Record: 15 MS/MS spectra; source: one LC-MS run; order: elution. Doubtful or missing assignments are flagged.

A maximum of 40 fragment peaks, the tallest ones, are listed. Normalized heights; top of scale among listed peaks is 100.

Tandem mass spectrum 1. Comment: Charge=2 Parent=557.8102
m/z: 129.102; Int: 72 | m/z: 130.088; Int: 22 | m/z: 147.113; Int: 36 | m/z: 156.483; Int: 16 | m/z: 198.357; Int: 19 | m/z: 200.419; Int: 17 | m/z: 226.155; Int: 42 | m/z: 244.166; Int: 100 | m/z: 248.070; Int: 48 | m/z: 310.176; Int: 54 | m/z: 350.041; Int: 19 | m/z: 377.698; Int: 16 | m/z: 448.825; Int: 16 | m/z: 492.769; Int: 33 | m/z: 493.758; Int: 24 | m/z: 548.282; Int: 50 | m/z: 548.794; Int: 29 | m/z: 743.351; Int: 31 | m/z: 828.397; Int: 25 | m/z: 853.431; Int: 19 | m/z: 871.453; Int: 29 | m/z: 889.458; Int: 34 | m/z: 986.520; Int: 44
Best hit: KPTESAKEPK (0.75) or other (0.25)
Measured neutral mass: 1113.606 Da
Fragment matches: 147.113 y1, 244.166 y2, 889.458 y8, 986.520 y9, 493.758 y9++, 226.155 b2, 871.453 b8, 129.102 y1-H2O, 130.088 y1-NH3, 310.176 b3-NH3, 853.431 b8-H2O, 548.794 parent-H2O++

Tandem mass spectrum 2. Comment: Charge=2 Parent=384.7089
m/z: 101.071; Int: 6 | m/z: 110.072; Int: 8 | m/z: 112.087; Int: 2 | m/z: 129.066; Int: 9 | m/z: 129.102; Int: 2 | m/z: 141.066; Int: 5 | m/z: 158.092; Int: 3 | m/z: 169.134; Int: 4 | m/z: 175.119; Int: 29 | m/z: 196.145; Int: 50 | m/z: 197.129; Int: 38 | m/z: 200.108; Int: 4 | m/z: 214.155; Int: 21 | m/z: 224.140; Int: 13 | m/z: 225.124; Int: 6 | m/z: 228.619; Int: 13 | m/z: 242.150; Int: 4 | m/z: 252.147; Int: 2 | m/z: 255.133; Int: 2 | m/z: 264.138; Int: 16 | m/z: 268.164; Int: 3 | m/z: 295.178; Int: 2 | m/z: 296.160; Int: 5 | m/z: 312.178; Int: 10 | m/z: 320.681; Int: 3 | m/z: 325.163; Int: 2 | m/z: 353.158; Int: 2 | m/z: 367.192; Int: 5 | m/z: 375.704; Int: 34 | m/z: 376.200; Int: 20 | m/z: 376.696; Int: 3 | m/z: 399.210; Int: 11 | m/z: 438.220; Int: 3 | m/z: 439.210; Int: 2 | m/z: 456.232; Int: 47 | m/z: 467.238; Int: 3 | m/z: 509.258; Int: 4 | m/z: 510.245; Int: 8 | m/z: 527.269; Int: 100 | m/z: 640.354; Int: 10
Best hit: QLAGSHR (0.98)
Cleavages seen: 6 of 6
Measured neutral mass: 767.403 Da
Fragment matches: 175.119 y1, 312.178 y2, 399.210 y3, 456.232 y4, 228.619 y4++, 527.269 y5, 264.138 y5++, 640.354 y6, 320.681 y6++, 242.150 b2, 158.092 y1-NH3, 438.220 y4-H2O, 439.210 y4-NH3, 509.258 y5-H2O, 510.245 y5-NH3, 255.133 y5-H2O++, 224.140 b2-H2O, 225.124 b2-NH3, 295.178 b3-H2O, 296.160 b3-NH3, 101.071 a1, 214.155 a2, 375.704 parent-H2O++, 376.200 parent-NH3++, 129.066 int(AG), 353.158 int(AGSH), 110.072 imm H, 112.087 imm R-NH3

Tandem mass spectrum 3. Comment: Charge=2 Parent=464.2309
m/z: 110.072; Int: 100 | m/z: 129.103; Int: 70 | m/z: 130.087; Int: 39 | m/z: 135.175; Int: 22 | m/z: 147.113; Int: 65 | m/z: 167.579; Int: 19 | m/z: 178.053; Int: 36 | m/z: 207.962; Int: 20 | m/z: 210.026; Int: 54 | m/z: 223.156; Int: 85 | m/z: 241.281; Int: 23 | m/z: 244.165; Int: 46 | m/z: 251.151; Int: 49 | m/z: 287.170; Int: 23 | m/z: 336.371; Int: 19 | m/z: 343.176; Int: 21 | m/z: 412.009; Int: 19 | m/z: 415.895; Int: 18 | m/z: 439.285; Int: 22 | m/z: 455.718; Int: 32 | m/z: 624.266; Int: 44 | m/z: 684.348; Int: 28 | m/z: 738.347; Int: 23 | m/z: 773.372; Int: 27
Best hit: none found
Measured neutral mass: 926.447 Da

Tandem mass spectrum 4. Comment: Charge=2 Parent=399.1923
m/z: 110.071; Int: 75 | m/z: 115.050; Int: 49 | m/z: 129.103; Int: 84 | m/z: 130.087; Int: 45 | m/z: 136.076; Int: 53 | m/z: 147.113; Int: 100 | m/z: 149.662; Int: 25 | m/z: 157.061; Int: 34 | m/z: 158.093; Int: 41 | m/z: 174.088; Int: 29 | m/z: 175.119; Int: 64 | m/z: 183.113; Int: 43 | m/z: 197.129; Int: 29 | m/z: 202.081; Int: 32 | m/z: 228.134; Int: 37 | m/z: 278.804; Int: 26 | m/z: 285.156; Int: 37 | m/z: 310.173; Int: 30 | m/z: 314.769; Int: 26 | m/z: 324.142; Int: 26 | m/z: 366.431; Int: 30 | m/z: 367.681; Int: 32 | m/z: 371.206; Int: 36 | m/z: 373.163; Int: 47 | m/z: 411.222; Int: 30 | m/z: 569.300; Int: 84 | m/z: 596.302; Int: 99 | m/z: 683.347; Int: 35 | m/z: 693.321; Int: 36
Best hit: NSGQTYK (0.90)
Cleavages seen: 4 of 6
Measured neutral mass: 796.370 Da
Fragment matches: 147.113 y1, 310.173 y2, 411.222 y3, 596.302 y5, 202.081 b2, 129.103 y1-H2O, 130.087 y1-NH3, 174.088 a2, 136.076 imm Y

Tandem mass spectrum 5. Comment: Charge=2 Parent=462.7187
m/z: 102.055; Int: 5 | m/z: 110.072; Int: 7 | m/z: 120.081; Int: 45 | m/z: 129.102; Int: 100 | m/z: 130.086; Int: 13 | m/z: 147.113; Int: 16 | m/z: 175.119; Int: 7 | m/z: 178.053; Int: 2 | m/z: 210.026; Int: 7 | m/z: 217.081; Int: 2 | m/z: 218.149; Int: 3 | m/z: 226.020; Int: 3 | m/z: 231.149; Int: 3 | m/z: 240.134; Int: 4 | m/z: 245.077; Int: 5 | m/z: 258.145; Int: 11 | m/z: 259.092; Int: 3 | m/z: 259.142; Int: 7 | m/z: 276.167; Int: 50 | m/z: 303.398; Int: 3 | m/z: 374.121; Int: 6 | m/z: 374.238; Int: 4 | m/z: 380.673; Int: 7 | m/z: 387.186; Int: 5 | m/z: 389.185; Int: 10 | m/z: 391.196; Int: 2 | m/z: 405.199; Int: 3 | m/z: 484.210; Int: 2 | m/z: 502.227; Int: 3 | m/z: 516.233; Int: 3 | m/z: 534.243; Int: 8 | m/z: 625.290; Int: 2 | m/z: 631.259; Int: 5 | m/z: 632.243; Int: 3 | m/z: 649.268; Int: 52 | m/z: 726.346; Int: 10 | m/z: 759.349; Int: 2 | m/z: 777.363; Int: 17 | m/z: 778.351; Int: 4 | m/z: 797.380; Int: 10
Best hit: FKDEEEK (0.85) or other (0.15)
Cleavages seen: 5 of 6
Measured neutral mass: 923.423 Da
Fragment matches: 147.113 y1, 405.199 y3, 534.243 y4, 649.268 y5, 777.363 y6, 389.185 y6++, 276.167 b2, 391.196 b3, 129.102 y1-H2O, 130.086 y1-NH3, 258.145 y2-H2O, 387.186 y3-H2O, 516.233 y4-H2O, 631.259 y5-H2O, 632.243 y5-NH3, 759.349 y6-H2O, 380.673 y6-NH3++, 259.142 b2-NH3, 502.227 b4-H2O, 217.081 int(DE-CO), 245.077 int(DE), 259.092 int(EE), 374.121 int(DEE), 102.055 imm E, 120.081 imm F

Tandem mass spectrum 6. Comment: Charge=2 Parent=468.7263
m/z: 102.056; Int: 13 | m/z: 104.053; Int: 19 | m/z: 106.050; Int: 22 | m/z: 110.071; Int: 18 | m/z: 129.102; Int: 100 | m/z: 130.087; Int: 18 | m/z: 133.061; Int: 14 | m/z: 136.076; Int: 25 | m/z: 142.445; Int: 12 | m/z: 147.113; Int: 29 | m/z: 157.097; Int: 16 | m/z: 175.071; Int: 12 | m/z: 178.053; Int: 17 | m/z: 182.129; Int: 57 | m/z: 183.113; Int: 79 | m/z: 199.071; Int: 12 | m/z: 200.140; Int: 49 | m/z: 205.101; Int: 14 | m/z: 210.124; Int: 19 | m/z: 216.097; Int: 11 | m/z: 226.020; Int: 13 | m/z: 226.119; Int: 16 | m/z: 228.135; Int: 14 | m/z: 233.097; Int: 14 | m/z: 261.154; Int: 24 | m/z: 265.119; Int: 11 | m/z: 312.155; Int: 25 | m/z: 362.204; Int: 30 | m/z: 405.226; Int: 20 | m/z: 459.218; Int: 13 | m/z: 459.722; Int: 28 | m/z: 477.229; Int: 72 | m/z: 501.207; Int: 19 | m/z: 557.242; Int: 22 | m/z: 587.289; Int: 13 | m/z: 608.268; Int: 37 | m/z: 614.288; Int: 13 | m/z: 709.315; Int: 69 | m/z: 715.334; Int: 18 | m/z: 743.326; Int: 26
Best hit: QVTMDTNK (0.98)
Cleavages seen: 6 of 7
Measured neutral mass: 935.438 Da
Fragment matches: 147.113 y1, 261.154 y2, 362.204 y3, 477.229 y4, 608.268 y5, 709.315 y6, 228.135 b2, 129.102 y1-H2O, 130.087 y1-NH3, 459.218 y4-H2O, 210.124 b2-H2O, 312.155 b3-NH3, 557.242 b5-H2O, 200.140 a2, 459.722 parent-H2O++, 216.097 int(TN), 104.053 imm M

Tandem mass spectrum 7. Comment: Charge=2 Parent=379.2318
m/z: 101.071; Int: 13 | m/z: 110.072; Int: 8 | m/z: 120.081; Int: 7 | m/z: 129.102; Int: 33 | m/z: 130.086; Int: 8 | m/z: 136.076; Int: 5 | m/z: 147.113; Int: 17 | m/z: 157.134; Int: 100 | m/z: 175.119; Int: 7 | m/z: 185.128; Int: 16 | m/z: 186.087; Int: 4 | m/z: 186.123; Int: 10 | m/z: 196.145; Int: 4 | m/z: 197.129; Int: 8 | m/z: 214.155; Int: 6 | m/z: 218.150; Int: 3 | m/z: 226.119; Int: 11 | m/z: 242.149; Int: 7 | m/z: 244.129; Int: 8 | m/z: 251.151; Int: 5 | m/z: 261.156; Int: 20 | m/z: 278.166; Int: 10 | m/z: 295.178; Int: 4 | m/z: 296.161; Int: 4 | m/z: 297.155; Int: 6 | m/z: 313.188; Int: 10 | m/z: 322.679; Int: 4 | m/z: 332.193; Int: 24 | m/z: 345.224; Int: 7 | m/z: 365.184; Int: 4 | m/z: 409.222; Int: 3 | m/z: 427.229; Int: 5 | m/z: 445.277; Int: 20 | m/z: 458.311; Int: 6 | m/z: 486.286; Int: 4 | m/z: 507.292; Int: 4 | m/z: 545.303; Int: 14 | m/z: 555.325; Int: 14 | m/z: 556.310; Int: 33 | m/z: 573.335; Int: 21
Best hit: AIQLANK (0.85) or other (0.15)
Cleavages seen: 5 of 6
Measured neutral mass: 756.449 Da
Fragment matches: 147.113 y1, 261.156 y2, 332.193 y3, 445.277 y4, 573.335 y5, 185.128 b2, 313.188 b3, 129.102 y1-H2O, 130.086 y1-NH3, 244.129 y2-NH3, 556.310 y5-NH3, 295.178 b3-H2O, 296.161 b3-NH3, 157.134 a2, 186.087 int(AN), 214.155 int(IQ-CO), 242.149 int(IQ), 427.229 int(QLAN), 101.071 imm Q

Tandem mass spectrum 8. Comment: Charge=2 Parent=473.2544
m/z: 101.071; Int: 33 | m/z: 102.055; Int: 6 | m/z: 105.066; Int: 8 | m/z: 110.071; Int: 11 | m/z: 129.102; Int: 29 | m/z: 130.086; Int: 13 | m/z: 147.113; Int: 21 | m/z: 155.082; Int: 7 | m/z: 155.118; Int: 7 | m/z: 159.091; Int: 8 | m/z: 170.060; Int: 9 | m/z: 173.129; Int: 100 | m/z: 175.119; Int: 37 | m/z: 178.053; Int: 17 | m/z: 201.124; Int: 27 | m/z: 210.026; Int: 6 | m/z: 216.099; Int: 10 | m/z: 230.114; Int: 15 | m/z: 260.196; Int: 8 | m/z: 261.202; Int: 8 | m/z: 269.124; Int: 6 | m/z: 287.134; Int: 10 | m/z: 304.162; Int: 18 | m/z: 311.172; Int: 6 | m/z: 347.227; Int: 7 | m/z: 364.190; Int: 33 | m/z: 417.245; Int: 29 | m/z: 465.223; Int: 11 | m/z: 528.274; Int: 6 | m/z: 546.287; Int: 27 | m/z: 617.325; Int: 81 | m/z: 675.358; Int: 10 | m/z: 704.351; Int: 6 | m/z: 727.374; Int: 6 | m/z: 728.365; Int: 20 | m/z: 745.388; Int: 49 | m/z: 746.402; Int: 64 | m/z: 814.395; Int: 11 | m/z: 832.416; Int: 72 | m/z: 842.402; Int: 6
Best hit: LSQAEIER (0.99)
Cleavages seen: 7 of 7
Measured neutral mass: 944.494 Da
Fragment matches: 175.119 y1, 304.162 y2, 417.245 y3, 546.287 y4, 617.325 y5, 745.388 y6, 832.416 y7, 201.124 b2, 287.134 y2-NH3, 528.274 y4-H2O, 727.374 y6-H2O, 728.365 y6-NH3, 364.190 y6-H2O++, 311.172 b3-H2O, 173.129 a2, 216.099 int(SQ), 101.071 imm Q, 102.055 imm E

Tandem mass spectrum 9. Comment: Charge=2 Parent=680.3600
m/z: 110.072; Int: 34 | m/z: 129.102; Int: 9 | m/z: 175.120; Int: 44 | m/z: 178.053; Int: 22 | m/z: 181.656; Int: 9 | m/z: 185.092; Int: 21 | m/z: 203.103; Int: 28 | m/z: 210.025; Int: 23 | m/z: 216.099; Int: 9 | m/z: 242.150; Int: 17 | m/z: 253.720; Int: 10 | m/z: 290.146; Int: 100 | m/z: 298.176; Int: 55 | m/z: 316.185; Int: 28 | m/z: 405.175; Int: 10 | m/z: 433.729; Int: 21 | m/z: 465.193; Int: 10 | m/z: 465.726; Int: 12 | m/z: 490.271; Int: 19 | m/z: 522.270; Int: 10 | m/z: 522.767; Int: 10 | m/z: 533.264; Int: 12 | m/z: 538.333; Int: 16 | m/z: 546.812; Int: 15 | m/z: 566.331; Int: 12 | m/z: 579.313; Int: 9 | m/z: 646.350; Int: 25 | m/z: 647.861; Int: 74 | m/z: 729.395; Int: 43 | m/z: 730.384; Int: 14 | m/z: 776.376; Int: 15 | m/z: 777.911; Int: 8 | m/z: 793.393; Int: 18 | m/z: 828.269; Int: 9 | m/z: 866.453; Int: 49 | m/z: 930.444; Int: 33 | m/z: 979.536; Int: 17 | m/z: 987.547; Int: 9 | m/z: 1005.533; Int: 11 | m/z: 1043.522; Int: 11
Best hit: no reliable match
Measured neutral mass: 1358.705 Da

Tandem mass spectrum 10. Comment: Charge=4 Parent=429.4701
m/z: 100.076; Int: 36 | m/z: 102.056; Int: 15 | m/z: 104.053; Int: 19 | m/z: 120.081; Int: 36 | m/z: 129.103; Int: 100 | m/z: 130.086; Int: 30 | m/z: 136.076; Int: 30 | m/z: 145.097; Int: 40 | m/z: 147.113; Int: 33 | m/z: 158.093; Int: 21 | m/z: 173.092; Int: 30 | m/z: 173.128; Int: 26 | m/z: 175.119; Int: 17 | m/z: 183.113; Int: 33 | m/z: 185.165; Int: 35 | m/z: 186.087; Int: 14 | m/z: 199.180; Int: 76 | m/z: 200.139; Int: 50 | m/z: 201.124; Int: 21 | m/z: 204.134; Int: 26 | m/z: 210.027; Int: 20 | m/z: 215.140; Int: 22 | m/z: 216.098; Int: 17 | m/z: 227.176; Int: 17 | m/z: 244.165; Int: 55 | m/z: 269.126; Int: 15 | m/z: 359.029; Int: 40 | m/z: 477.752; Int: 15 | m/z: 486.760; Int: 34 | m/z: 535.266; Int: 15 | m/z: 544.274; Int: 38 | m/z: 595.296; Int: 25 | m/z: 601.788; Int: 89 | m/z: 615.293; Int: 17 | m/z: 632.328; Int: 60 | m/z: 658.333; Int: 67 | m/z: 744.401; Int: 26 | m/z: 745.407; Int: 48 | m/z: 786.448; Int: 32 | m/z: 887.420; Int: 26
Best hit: ATNLLDDADKEREPK (0.99)
Cleavages seen: 8 of 14
Measured neutral mass: 1713.851 Da
Fragment matches: 147.113 y1, 244.165 y2, 786.448 y6, 486.760 y8++, 544.274 y9++, 601.788 y10++, 658.333 y11++, 173.092 b2, 129.103 y1-H2O, 130.086 y1-NH3, 477.752 y8-H2O++, 535.266 y9-H2O++, 269.126 b3-H2O, 145.097 a2, 102.056 imm E

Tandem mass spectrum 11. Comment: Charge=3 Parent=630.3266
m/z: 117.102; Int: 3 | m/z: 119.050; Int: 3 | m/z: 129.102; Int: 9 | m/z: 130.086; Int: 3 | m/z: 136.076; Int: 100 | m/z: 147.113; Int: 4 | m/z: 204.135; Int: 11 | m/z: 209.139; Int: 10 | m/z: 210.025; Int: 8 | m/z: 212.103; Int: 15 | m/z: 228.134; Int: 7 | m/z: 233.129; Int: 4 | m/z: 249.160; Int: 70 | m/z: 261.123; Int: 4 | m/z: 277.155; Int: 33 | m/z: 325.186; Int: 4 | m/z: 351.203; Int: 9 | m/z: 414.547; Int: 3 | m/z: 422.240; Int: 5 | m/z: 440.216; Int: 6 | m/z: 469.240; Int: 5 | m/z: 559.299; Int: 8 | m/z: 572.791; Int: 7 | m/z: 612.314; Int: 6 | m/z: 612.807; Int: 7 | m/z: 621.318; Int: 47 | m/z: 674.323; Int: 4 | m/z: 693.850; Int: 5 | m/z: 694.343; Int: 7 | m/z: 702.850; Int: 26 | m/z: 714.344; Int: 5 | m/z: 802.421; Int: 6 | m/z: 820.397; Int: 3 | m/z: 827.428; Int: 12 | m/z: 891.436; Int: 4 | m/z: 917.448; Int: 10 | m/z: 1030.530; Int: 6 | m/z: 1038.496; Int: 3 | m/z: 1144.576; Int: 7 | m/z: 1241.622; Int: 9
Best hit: unknown
Measured neutral mass: 1887.958 Da

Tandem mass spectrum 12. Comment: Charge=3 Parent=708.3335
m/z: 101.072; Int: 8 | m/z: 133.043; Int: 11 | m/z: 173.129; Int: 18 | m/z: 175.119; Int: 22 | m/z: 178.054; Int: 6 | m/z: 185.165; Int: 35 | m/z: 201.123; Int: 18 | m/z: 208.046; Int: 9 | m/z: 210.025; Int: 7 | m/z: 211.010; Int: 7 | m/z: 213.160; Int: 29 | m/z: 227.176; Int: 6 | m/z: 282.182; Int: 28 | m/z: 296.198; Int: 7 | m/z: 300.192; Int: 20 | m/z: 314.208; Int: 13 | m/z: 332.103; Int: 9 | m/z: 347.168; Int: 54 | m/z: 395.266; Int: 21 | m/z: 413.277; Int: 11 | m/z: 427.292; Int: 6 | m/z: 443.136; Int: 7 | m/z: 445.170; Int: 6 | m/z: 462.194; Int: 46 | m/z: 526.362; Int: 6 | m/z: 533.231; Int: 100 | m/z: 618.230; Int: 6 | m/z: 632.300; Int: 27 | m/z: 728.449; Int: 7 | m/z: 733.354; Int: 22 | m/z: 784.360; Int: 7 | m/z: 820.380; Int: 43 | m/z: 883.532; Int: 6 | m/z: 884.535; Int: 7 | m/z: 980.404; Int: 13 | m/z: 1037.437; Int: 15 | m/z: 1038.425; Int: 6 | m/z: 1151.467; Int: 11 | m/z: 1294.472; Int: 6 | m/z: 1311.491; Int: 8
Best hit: none found
Measured neutral mass: 2121.979 Da

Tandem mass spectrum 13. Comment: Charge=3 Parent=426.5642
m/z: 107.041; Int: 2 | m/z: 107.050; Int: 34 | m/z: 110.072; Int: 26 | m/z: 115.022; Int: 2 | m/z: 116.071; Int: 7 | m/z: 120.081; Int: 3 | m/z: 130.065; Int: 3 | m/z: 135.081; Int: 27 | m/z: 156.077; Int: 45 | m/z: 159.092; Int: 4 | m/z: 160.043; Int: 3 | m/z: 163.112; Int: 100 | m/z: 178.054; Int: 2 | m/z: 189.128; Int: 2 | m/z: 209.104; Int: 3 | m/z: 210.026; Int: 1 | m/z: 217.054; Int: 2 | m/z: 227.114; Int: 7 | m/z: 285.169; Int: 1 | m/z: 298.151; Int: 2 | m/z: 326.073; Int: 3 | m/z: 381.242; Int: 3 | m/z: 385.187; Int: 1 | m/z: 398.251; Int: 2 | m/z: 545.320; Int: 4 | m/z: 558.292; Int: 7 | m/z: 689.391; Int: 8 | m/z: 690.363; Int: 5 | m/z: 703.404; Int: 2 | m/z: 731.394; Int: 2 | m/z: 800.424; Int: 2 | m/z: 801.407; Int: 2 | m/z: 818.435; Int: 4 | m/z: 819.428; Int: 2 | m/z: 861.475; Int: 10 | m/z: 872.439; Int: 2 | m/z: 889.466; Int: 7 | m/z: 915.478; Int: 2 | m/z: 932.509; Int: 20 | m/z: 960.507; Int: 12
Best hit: no peptide assigned
Measured neutral mass: 1276.671 Da

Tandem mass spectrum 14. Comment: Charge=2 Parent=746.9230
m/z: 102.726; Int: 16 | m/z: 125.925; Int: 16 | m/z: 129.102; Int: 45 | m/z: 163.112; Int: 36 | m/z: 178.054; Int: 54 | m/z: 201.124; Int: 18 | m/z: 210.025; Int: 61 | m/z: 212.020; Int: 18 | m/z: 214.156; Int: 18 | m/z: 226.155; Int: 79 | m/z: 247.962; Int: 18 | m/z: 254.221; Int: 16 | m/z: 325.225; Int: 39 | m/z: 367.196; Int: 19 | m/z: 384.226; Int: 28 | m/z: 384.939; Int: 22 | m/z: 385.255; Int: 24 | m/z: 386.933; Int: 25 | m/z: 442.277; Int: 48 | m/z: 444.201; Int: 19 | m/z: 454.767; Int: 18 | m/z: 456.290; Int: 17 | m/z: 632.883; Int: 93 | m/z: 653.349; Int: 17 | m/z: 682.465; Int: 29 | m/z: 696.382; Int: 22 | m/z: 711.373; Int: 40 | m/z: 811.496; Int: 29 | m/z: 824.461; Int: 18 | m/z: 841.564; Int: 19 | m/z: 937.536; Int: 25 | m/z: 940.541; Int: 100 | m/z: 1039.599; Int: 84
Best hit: [Acetyl]-ADPKVEEILAPLR (0.95)
Cleavages seen: 7 of 12
Measured neutral mass: 1491.831 Da
Fragment matches: 385.255 y3, 456.290 y4, 682.465 y6, 811.496 y7, 940.541 y8, 1039.599 y9, 632.883 y11++

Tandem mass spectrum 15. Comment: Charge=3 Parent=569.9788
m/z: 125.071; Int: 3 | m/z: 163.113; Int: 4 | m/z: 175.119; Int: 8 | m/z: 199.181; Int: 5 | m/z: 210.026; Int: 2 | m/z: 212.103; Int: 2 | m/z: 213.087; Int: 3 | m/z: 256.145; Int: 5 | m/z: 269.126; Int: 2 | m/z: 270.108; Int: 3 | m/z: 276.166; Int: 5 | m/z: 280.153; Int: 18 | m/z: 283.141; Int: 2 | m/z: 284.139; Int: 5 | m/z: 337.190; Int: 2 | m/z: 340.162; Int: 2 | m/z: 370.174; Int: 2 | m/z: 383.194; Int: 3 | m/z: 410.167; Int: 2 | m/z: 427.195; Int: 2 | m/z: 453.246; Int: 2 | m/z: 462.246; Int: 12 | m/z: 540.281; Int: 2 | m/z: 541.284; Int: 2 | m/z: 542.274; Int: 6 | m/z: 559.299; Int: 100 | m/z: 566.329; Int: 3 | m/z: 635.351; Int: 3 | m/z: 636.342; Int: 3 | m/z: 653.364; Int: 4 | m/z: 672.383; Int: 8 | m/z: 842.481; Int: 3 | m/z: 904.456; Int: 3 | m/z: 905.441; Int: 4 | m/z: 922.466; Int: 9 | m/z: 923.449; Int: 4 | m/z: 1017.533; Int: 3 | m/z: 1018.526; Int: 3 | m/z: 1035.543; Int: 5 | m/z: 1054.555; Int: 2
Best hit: LLGPNASPDGLIPWTR selected as M+1 (0.90)
Cleavages seen: 9 of 15
Measured neutral mass: 1706.915 Da (M+1 peak)
Fragment matches: 175.119 y1, 276.166 y2, 462.246 y3, 559.299 y4, 280.153 y4++, 672.383 y5, 842.481 y7, 1054.555 y9, 566.329 b6, 653.364 b7, 922.466 b10, 1035.543 b11, 541.284 y4-H2O, 542.274 y4-NH3, 635.351 b7-H2O, 636.342 b7-NH3, 904.456 b10-H2O, 905.441 b10-NH3, 1017.533 b11-H2O, 1018.526 b11-NH3, 199.181 a2, 212.103 int(PN), 213.087 int(PD), 256.145 int(PW-CO), 269.126 int(GPN), 270.108 int(PDG), 283.141 int(PNA), 284.139 int(PW), 340.162 int(GPNA), 370.174 int(PNAS), 383.194 int(PDGL)

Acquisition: The digestion used trypsin. Recorded with HCD fragmentation (instrument: Q Exactive).